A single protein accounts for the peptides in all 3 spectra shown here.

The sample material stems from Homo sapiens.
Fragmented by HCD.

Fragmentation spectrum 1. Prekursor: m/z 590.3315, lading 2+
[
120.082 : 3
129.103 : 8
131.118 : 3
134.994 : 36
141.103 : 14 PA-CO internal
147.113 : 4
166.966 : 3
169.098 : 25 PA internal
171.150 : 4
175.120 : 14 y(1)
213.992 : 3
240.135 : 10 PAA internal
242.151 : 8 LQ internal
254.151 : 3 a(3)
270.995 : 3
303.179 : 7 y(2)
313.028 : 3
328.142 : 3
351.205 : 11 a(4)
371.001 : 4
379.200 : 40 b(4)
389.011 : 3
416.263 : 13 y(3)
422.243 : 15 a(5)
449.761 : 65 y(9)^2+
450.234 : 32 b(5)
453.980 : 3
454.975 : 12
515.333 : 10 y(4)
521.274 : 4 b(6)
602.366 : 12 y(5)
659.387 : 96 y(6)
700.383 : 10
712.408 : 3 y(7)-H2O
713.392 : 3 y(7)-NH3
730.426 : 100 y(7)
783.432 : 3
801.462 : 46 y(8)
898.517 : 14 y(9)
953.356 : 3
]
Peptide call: (-17.03)-QGLPAAGSVLQR (firm, 99%)

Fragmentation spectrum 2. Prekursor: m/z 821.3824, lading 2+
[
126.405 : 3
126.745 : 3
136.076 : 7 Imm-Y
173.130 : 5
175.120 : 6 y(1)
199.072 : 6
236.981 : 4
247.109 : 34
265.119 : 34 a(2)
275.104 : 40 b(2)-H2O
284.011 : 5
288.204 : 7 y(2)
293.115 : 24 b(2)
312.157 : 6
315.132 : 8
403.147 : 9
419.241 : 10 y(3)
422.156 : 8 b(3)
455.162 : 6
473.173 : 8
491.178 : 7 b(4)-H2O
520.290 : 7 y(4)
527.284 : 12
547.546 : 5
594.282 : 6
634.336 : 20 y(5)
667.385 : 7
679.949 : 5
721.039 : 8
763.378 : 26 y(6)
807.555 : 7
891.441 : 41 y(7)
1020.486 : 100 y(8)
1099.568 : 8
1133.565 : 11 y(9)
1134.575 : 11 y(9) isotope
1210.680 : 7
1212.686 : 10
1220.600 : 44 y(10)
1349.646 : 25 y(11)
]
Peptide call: EYESLEQENTMLR (firm, 99%)

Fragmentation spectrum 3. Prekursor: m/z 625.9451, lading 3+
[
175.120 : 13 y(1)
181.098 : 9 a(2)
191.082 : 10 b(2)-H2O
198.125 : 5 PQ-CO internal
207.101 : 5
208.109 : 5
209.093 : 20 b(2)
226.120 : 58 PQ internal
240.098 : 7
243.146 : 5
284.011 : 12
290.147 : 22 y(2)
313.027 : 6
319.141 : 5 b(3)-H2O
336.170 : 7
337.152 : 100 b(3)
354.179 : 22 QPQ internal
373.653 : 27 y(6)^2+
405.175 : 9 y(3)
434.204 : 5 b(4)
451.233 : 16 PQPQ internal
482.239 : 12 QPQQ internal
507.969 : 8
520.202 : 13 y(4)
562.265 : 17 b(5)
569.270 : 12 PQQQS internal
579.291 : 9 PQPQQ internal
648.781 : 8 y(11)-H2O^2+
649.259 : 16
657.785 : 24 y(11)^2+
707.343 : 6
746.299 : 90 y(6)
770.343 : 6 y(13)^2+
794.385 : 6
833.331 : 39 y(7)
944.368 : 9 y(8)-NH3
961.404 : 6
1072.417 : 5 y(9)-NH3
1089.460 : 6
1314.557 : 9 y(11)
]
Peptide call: (-17.03)-QPQPQPQQQSPEDDDR (firm, 99%)

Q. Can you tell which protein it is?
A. Basic leucine zipper transcriptional factor ATF-like 3 (BATF3, Q9NR55).

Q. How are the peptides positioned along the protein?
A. QGLPAAGSVLQR (3-14), QPQPQPQQQSPEDDDR (22-37), EYESLEQENTMLR (66-78).

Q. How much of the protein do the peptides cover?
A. Of the 127 residues in the protein, the peptides cover 41, or 32%.